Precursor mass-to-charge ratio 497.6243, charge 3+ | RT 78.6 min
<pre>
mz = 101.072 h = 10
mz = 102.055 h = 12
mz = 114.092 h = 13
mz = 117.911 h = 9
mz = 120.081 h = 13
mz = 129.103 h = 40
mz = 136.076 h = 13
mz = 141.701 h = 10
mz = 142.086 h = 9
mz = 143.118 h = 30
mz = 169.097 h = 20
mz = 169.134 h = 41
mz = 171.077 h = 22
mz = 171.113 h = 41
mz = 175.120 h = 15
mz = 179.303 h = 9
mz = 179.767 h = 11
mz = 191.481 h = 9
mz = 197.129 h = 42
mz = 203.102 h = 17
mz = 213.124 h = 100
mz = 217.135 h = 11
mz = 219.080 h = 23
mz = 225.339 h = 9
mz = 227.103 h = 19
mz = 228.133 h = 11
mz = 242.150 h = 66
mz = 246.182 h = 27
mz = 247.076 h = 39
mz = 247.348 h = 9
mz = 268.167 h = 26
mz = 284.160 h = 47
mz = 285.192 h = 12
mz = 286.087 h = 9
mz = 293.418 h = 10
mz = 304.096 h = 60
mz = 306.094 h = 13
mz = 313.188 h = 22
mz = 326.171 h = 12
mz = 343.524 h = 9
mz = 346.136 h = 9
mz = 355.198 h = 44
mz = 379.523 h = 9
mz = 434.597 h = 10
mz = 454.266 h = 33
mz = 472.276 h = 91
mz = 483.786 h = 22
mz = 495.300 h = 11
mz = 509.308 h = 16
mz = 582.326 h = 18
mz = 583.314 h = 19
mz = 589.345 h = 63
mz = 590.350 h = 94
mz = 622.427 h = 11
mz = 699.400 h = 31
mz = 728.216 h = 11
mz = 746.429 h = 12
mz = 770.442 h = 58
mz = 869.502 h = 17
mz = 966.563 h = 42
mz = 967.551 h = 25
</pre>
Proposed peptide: [Acetyl]-AVAAVAPVAVQPEVK
ID confidence: secure, 99%
Mods: acetylation on the N-terminus
Elemental formula: C68H115N17O20
Precursor mass error: +0.4 ppm
Intensity explained: 47%
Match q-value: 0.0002
Source protein: Small ribosomal subunit protein uS7 domain-containing protein (AXG93_1550s1160, A0A176WQ19)
Taxon: Marchantia polymorpha
Order not shown by the fragments: A1-V2, V10-Q11, P12-E13, V14-K15
Labelled peaks:
imm(Q) 101.07
imm(E) 102.06
y1-H2O 129.10
b2 213.12
VAA internal 242.15
y2 246.18
VAP internal 268.17
b3 284.16
AAVA internal 313.19
PEV internal 326.17
b4 355.20
b5 454.27
y4 472.28
y9 2+ 483.79
y5-H2O 582.33
y5-NH3 583.31
y6 699.40
y7 770.44
y8 869.50
y9 966.56

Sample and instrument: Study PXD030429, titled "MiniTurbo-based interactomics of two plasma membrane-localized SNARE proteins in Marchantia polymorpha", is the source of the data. The specimen is from Marchantia polymorpha. The peptides come from proteins digested with trypsin. Spectra were acquired by HCD fragmentation; the instrument was Q Exactive.